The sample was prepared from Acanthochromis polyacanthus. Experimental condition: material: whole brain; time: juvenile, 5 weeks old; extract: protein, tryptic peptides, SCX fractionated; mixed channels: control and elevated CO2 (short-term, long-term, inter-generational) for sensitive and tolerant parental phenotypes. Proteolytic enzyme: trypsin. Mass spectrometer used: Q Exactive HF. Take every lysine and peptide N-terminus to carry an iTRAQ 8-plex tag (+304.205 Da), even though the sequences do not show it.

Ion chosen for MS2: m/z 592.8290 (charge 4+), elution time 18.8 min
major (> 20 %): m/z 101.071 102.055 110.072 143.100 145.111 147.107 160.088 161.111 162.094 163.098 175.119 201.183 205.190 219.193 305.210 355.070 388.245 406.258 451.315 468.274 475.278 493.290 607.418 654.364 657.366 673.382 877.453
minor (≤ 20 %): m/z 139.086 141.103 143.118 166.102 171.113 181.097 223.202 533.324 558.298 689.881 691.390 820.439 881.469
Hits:
1. TSPTEGLAGAQTDLDKR 0.99
PTMs: only the fixed ones
Elemental formula: C86[13C]14H170N28[15N]2O35
Theoretical neutral mass: 2367.2855 Da
Share of listed intensity explained: 42%
Backbone bonds with an ion: 9 of 16
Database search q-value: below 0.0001
Measured neutral mass: 2367.287 Da
Annotation: 101.071 is imm(Q), 102.055 is imm(E), 175.119 is y1, 305.210 is whole tag, 406.258 is b1, 475.278 is b2-H2O, 493.290 is b2, 607.418 is y2, 654.364 is y9^2, 673.382 is b4-H2O, 689.881 is y10^2, 691.390 is b4, 820.439 is b5, 877.453 is b6, 881.469 is y14-NH3^2